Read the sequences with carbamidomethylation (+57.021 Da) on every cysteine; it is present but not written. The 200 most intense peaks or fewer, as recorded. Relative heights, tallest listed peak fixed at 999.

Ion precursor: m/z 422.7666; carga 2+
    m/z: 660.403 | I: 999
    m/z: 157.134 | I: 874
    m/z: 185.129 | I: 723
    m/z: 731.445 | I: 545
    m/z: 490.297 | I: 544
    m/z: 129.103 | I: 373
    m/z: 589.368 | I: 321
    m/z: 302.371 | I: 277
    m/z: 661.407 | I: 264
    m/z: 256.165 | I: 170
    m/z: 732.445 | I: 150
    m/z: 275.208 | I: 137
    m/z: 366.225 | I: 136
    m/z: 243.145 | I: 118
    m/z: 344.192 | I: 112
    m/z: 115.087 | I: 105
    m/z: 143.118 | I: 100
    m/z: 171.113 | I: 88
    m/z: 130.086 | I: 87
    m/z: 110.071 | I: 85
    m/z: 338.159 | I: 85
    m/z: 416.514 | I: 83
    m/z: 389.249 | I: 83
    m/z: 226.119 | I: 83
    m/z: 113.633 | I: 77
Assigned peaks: 275.21 [y2 +KK], 389.25 [y3 +N], 490.30 [y4 +T], 589.37 [y5 +V], 660.40 [y6 +A], 731.45 [y7 +A], 366.23 [y7++], 185.13 [b2 +LA], 256.17 [b3 +A], 129.10 [y1-H2O], 130.09 [y1-NH3], 157.13 [a2], 143.12 [AV-CO internal], 171.11 [AV internal], 243.15 [NK internal], 344.19 [TNK internal], 661.41 [y6 M+1], 732.45 [y7 M+1]
Suggested sequence: LAAVTNKK
Estimated probability: 99%
Mods: none
Theoretical neutral mass: 843.5178 Da
Error: +1.0 ppm
Matched intensity: 88%
Backbone bonds with an ion: 6 of 7
From protein: Cytochrome c oxidase assembly protein COX18, mitochondrial (COX18, P53239)
Taxon: Saccharomyces cerevisiae

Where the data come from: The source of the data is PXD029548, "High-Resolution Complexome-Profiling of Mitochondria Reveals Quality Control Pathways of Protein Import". This one is from Saccharomyces cerevisiae. The sample: material: isolated mitochondria; extract: digitonin-solubilised protein complexes, blue native gel slice; fraction: gel slice 113. The proteins had been digested by trypsin. The data come from Orbitrap Exploris 480.